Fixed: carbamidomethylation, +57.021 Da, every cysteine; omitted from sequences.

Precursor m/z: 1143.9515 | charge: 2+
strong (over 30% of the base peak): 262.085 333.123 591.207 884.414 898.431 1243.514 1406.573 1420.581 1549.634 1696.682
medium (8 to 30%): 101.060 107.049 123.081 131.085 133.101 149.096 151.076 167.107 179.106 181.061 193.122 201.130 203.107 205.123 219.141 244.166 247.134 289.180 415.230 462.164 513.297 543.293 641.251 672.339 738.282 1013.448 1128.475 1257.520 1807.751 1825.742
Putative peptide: NM[Oxidation]AEEFE[Methyl]YDDEPDEQGNPK - 70%; or NM[Oxidation]AEEFEYD[Methyl]DEPDEQGNPK - 15%
The doubt is over which residue is modified.
Protein match: Cytochrome c1, heme protein, mitochondrial (CYT1, P07143)
Precursor neutral mass: 2285.888 Da
Assignments (best match):
ion	m/z
y2+	244.166
y4+	415.230
y5+	543.293
y6+	672.339
y8+	884.414
y9+	1013.448
y10+	1128.475
y11+	1243.514
y12+	1406.573
y13+	1549.634
y14+	1696.682
y15+	1825.742
b2+	262.085
b3+	333.123
b4+	462.164
b5+	591.207
b6+	738.282
y15-H2O+	1807.751
int(PDEQGN)	641.251

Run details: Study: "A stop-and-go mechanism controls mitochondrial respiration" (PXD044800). The sample was sourced from Saccharomyces cerevisiae. The sample: material: mitochondria. The digest was prepared with trypsin. The instrument used was Orbitrap Exploris 480.